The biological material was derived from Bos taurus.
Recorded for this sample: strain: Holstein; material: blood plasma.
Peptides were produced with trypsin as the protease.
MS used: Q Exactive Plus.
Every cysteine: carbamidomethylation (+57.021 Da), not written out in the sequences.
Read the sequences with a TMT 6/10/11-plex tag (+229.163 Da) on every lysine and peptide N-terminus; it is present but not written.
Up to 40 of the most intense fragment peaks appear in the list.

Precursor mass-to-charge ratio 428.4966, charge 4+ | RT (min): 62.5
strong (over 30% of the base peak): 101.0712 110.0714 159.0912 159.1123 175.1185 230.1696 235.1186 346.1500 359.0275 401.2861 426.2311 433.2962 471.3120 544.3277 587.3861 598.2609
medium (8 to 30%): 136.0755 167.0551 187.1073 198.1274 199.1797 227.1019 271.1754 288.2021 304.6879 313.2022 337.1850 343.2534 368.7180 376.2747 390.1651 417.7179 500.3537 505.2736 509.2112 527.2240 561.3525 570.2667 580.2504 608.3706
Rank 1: IQHQDWLQGK (very strong)
Mods: only the fixed ones
Calculated monoisotopic mass: 1709.9619 Da
Mass error: -2.7 ppm
Bonds covered: 8 of 9
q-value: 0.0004
Residues the ladder does not order: W6-L7
Peak assignments: 101.0712 immonium Q, 110.0714 immonium H, 159.0912 immonium W, 230.1696 whole tag, 304.6879 b3++, 343.2534 b1, 368.7180 b4++, 376.2747 y1, 417.7179 b5-NH3++, 426.2311 b5++, 433.2962 y2, 471.3120 b2, 509.2112 internal QHQD, 544.3277 y3-NH3, 561.3525 y3, 608.3706 b3